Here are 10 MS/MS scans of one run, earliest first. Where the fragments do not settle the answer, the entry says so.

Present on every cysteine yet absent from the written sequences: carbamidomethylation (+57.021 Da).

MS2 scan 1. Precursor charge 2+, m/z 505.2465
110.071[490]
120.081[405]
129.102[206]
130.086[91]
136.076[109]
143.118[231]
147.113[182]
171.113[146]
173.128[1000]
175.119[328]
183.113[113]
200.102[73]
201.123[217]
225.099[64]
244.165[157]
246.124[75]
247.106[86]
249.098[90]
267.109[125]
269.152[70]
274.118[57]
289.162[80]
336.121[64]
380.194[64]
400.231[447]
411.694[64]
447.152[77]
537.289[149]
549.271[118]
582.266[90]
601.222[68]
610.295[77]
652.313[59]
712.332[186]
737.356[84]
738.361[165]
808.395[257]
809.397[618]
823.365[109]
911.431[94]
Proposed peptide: [-17.0265]-QVFDHPQR
Certainty: fair, 65%
Marked peaks:
y(1) 175.119
y(3) 400.231
y(4) 537.289
y(4)++ 269.152
y(5) 652.313
a(2) 183.113
imm H 110.071
imm F 120.081

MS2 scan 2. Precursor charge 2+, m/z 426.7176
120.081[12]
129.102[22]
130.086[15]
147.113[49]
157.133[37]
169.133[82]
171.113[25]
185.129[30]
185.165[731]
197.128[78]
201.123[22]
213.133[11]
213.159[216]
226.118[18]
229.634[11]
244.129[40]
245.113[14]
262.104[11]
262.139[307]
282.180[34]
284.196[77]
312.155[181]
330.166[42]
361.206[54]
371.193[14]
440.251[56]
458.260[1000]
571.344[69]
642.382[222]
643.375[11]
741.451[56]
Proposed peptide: no reliable match

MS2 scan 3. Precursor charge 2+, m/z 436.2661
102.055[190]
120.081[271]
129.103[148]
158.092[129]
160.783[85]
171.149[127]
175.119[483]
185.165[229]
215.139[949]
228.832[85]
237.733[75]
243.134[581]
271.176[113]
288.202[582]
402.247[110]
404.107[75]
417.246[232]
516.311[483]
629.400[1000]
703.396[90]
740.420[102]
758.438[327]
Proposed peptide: LEIVEIR
Certainty: good, 95%
Backbone bonds with an ion: 6 of 6
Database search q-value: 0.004
Marked peaks:
y(1) 175.119
y(2) 288.202
y(3) 417.246
y(4) 516.311
y(5) 629.400
y(6) 758.438
b(2) 243.134
y(1)-NH3 158.092
y(2)-NH3 271.176
a(2) 215.139
imm E 102.055

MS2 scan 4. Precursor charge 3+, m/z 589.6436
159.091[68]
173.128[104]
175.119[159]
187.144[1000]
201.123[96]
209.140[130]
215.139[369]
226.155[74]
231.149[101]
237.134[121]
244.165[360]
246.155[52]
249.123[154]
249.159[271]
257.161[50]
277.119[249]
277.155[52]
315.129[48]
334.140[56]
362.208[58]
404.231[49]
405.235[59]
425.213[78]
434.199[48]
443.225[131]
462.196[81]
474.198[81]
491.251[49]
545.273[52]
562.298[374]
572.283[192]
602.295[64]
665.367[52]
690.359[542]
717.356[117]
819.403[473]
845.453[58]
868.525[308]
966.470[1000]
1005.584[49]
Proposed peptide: YLSLNTMVKPFNDPK
Certainty: fair, 80%
Marked peaks:
y(2) 244.165
y(6) 717.356
y(7) 845.453
b(2) 277.155
y(2)-H2O 226.155
y(5)-H2O 602.295
a(2) 249.159

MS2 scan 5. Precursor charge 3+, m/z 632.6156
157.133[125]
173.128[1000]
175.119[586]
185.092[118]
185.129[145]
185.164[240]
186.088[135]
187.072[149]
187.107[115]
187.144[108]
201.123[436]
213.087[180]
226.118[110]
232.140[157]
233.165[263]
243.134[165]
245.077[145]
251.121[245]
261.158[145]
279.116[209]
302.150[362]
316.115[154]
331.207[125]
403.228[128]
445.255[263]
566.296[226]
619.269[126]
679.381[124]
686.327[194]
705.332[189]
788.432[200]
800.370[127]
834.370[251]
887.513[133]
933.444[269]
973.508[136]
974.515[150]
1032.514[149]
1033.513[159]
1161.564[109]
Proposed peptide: VLSMLEAMADSEDEAER
Certainty: tentative, 50%
Marked peaks:
y(1) 175.119
y(5) 619.269
a(2) 185.164

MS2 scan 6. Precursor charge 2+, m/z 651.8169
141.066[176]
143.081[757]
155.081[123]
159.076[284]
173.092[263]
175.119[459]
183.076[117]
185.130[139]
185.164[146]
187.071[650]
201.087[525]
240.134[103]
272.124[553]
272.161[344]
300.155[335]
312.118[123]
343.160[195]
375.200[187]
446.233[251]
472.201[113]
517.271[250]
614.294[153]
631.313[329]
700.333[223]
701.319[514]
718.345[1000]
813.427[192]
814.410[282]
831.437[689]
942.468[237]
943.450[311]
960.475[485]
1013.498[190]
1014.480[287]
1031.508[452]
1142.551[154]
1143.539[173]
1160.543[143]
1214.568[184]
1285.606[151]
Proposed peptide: no confident match

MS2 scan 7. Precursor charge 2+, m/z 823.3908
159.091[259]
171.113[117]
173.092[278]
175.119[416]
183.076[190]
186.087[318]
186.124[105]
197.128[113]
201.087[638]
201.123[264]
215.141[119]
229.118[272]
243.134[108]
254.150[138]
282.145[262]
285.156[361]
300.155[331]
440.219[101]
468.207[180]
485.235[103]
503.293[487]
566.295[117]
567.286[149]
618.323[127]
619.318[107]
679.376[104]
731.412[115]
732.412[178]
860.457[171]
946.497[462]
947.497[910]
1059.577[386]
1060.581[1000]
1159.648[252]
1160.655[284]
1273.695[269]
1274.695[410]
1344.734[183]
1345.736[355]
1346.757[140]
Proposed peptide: WTDTYDIAAALYDK
Certainty: tentative, 45%
Marked peaks:
imm W 159.091

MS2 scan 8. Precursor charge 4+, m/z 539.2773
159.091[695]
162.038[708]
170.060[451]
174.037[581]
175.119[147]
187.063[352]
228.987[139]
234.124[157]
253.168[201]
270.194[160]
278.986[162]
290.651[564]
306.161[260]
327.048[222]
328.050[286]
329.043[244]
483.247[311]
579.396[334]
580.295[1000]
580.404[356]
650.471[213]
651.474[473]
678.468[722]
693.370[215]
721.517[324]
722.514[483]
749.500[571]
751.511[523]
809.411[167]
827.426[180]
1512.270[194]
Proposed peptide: no peptide assigned

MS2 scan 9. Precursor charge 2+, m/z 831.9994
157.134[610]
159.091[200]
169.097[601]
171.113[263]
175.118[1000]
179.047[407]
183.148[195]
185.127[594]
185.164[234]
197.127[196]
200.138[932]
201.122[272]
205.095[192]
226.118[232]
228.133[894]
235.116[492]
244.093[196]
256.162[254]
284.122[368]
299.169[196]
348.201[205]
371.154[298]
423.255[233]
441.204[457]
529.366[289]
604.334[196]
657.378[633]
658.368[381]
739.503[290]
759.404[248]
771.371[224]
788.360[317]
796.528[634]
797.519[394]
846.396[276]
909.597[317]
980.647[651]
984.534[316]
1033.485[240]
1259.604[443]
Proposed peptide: no reliable match

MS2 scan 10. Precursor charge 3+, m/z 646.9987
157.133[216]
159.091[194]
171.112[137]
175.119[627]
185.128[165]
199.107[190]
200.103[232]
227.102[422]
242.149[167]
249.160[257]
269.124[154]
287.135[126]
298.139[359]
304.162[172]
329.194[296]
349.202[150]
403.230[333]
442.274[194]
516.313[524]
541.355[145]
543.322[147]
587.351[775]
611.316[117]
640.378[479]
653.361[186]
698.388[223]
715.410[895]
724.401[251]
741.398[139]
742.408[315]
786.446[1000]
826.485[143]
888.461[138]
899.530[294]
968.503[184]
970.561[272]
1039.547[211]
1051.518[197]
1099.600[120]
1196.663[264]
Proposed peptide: YIEFSPYWNVPPSIAR
Certainty: tentative, 60%
Marked peaks:
y(1) 175.119
y(5) 543.322
y(6) 640.378
y(15)++ 888.461
a(2) 249.160
imm W 159.091

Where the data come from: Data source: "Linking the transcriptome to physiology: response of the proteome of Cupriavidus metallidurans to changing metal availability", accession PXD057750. Organism of origin: Cupriavidus metallidurans CH34. Cupriavidus metallidurans CH34 and its plasmid-free derivative AE104 were challenged with a toxic metal mix or starved of metals with EDTA and compared with untreated controls. Label-free bottom-up proteomics measured the proteome changes after 3 hours (1.5 cell duplications), in soluble and membrane fractions. Recorded for this sample: medium: Tris-buffered mineral salt medium with sodium gluconate. Enzyme used for proteolysis: trypsin. Acquisition: HCD on Orbitrap Exploris 480.